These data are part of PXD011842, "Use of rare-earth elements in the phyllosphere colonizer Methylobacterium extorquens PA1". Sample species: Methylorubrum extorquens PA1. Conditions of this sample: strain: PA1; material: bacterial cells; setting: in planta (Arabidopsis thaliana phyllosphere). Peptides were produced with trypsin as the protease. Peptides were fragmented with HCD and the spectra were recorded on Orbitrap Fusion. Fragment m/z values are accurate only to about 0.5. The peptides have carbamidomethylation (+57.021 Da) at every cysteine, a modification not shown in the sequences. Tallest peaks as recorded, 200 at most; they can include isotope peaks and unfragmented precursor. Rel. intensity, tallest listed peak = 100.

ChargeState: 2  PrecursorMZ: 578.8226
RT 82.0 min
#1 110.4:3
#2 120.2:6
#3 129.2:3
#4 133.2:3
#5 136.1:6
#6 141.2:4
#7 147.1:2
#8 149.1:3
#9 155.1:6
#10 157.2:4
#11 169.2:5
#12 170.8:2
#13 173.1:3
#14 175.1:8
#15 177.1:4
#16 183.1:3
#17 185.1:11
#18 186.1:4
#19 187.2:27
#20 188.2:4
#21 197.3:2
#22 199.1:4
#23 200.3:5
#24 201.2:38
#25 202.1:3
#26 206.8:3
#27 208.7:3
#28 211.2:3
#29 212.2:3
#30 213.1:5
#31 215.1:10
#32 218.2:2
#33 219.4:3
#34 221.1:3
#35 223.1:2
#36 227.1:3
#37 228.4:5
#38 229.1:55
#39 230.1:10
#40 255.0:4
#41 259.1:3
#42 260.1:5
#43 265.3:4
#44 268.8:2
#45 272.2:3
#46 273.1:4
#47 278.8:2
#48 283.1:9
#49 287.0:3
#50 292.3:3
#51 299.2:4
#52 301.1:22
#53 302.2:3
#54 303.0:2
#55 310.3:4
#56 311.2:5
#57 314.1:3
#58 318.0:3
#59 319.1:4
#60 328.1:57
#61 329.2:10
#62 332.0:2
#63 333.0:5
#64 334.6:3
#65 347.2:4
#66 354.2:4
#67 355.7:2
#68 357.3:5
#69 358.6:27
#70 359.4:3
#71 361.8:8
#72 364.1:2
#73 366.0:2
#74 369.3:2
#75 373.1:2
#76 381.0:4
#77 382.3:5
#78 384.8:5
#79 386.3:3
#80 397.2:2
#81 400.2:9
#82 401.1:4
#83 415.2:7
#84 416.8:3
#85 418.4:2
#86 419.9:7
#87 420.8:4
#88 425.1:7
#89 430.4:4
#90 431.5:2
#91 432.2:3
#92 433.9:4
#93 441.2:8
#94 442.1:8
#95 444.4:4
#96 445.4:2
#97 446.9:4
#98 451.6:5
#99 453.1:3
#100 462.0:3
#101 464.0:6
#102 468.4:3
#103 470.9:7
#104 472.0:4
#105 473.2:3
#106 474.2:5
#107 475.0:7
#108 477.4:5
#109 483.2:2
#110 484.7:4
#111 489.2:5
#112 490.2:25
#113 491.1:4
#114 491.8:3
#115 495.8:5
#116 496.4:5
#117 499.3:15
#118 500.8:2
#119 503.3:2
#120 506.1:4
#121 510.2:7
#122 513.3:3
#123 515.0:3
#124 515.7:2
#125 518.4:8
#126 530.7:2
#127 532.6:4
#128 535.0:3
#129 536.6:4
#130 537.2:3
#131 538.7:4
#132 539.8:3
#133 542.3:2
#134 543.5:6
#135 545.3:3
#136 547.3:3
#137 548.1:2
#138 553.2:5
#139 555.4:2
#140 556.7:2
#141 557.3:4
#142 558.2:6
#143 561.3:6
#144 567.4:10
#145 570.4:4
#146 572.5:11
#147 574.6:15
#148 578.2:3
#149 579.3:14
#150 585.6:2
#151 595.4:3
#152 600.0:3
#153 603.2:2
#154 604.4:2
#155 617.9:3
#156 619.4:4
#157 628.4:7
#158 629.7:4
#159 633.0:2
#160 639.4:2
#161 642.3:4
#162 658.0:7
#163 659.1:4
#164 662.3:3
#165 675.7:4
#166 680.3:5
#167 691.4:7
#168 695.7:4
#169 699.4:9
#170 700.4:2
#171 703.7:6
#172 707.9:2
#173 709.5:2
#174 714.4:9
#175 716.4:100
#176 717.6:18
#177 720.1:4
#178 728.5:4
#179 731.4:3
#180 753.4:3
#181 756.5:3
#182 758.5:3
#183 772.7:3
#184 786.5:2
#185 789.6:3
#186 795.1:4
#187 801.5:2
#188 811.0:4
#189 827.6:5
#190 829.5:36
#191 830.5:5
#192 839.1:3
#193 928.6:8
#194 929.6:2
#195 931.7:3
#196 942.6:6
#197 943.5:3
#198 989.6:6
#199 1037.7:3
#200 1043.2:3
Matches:
#1 DLVLPEPFAR [99%]
Formula: C54H85N13O15
Monoisotopic mass: 1155.6288 Da
Precursor mass error: +1.6 ppm
Cleavages seen: 5 of 9
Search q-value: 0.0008
Fragment matches: y(6) = 716.4, b(3) = 328.1, b(2) = 229.1, a(2) = 201.2, y(7) = 829.5, y(6)^2+ = 358.6, y(4) = 490.2, y(5)-H2O^2+ = 301.1, y(6) M+1 = 717.6, y(6)-NH3 = 699.4, y(8) = 928.6, b(4) = 441.2, y(1) = 175.1, y(7) M+1 = 830.5, y(4) M+1 = 491.1, y(6)-NH3 M+1 = 700.4, y(8) M+1 = 929.6